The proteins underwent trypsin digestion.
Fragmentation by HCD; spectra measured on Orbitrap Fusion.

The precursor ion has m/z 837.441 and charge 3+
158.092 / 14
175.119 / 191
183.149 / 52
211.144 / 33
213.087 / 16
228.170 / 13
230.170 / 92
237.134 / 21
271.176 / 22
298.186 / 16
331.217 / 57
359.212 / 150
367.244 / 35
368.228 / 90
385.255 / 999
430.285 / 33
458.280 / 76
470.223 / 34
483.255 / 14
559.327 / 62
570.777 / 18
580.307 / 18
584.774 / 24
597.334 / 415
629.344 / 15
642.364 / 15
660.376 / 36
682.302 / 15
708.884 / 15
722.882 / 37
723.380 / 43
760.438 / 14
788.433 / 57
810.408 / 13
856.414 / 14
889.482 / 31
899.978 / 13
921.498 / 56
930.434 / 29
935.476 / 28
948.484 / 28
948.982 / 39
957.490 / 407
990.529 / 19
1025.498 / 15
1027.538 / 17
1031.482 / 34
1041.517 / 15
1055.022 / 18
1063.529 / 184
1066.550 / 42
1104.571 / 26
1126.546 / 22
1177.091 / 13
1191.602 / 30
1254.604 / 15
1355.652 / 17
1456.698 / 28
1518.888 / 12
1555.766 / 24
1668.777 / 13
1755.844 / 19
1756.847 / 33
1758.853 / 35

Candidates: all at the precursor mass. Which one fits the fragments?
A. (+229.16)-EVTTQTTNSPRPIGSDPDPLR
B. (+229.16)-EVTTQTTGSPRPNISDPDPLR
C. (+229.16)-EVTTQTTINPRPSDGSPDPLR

Candidate A.

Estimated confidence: 99%
Fragment ions: 158.092 (y1-NH3); 175.119 (y1); 183.149 (int PI-CO); 211.144 (int PI); 213.087 (int DP); 230.170 (whole tag); 271.176 (y2-NH3); 331.217 (a1); 359.212 (b1); 367.244 (y3-H2O); 368.228 (y3-NH3); 385.255 (y3); 430.285 (a2); 458.280 (b2); 470.223 (int PIGSD); 483.255 (y4-NH3); 559.327 (b3); 580.307 (y5-NH3); 597.334 (y5); 642.364 (b4-H2O); 660.376 (b4); 722.882 (b11^2); 723.380 (b11^2 iso1); 760.438 (a5); 788.433 (b5); 856.414 (y8); 889.482 (b6); 899.978 (b15^2); 948.484 (b16-H2O^2); 948.982 (b16-NH3^2); 957.490 (b16^2); 990.529 (b7); 1055.022 (b18-NH3^2); 1063.529 (b18^2); 1066.550 (y10); 1104.571 (b8); 1191.602 (b9)